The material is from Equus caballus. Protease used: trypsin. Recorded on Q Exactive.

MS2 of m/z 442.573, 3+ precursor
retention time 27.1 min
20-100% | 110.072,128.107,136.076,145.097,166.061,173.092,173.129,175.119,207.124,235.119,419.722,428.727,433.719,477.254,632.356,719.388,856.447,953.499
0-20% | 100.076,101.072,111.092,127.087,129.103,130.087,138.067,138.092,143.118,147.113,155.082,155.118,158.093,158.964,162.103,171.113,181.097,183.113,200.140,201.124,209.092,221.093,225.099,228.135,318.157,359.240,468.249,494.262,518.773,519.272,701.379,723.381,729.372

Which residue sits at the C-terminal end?
Arginine, i.e. R.

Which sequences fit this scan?
VTATPHSLC[Carbamidomethyl]ALR
Assignment confidence: 0.99

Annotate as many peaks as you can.
y1 (175.119) | y3 (359.240) | y4 (519.272) | y5 (632.356) | y6 (719.388) | y7 (856.447) | y7++ (428.727) | y8 (953.499) | y8++ (477.254) | b2 (201.124) | y1-NH3 (158.093) | y6-H2O (701.379) | y7-H2O++ (419.722) | y8-H2O++ (468.249) | y9-H2O++ (518.773) | b2-H2O (183.113) | a2 (173.129) | internal-TA-CO (145.097) | internal-TA-H2O (155.082) | internal-TA (173.092) | internal-PH-CO (207.124) | internal-HS (225.099) | internal-PH (235.119) | immonium H (110.072)

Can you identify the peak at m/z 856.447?
m/z 856.447: y7, the last 7 residues (HSLCALR), charge 1+.

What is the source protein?
Pregnancy zone protein (LOC100061763, F6REX3), residues 585 to 596.